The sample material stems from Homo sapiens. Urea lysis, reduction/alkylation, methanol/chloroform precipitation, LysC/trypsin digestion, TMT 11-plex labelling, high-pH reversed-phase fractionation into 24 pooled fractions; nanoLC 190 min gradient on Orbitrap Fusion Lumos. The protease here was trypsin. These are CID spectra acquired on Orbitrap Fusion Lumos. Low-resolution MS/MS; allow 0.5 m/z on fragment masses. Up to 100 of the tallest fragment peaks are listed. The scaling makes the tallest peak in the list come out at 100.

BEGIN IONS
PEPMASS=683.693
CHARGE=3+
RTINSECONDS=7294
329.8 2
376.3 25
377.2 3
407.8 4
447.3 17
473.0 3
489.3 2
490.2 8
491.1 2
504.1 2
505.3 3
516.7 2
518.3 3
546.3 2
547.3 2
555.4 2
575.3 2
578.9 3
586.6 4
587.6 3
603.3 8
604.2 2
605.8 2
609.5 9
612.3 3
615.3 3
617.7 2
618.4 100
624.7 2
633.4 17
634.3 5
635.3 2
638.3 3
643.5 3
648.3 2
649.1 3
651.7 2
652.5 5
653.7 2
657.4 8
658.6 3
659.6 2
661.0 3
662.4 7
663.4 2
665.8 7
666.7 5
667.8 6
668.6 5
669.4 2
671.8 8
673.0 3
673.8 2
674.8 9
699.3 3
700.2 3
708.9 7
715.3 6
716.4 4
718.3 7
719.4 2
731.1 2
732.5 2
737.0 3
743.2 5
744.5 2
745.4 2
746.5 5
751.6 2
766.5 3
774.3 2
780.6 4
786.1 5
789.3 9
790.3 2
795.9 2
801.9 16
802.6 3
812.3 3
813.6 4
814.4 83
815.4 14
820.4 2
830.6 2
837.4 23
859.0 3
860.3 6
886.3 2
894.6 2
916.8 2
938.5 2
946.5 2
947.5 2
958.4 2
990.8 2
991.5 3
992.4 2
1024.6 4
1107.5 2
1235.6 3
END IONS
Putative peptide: (tmt)-AMDPAVPNM(ox)MIDAAK(tmt) (confidence 60%); or (tmt)-AMDPAVPNMM(ox)IDAAK(tmt) (confidence 40%)
These differ only in where the modification sits.
Protein's organism: Homo sapiens | Observed mass: 2048.057 Da
Peak annotations (top candidate):
  376.3 y1 +K(tmt)
  447.3 y2 +A
  518.3 y3 +A
  633.4 y4 +D
  746.5 y5 +I
  1024.6 y7 +M(ox)M
  1235.6 y9 +PN
  618.4 y9^2+
  715.3 b5
  814.4 b6 +V
  801.9 b13^2+
  837.4 b14^2+ +A
  615.3 y4-H2O
  609.5 y9-H2O^2+
  377.2 y1 M+1
  634.3 y4 M+1
  815.4 b6 M+1